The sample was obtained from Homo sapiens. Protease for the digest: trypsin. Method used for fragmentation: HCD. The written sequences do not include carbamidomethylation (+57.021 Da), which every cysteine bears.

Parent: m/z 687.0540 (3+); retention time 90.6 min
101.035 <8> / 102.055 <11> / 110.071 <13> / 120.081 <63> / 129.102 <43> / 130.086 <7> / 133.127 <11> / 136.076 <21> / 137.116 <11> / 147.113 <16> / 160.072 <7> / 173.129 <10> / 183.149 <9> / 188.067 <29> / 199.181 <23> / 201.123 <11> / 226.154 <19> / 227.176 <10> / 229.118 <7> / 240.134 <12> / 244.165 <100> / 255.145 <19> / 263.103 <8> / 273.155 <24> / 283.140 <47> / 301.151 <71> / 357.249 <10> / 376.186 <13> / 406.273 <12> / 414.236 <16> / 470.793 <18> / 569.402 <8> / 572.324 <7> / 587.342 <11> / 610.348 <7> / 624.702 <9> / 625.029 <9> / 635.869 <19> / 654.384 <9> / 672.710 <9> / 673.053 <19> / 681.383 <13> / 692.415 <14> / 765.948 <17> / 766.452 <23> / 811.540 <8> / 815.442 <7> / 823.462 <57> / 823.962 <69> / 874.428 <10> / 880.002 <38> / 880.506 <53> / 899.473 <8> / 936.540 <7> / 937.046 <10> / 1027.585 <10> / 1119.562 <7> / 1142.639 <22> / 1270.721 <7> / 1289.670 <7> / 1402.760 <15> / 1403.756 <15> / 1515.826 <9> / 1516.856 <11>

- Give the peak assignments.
  147.113,y(1) +K
244.165,y(2) +P
357.249,y(3) +L
569.402,y(5) +VL
811.540,y(8) +GGK
406.273,y(8)++
470.793,y(9)++ +E
1142.639,y(11) +SD
635.869,y(12)++ +K
692.415,y(13)++ +L
765.948,y(14)++ +F
823.462,y(15)++ +D
880.002,y(16)++ +L
936.540,y(17)++ +L
624.702,y(17)+++
101.035,b(1) +[+43.0058]-G
188.067,b(2) +S
301.151,b(3) +L
414.236,b(4) +L
1119.562,b(10)
129.102,y(1)-H2O
130.086,y(1)-NH3
226.154,y(2)-H2O
283.140,b(3)-H2O
160.072,a(2)
273.155,a(3)
681.383,p-NH3+++
173.129,internal SL-CO
199.181,internal LL-CO
201.123,internal SL
227.176,internal LL
229.118,internal LD
263.103,internal DF
376.186,internal LDF
102.055,imm. E
120.081,imm. F
766.452,y(14)++ 13C
823.962,y(15)++ 13C
880.506,y(16)++ 13C
937.046,y(17)++ 13C

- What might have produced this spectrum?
  [+43.0058]-GSLLDFLKSDEGGKVLLPK
Probability correct: 99%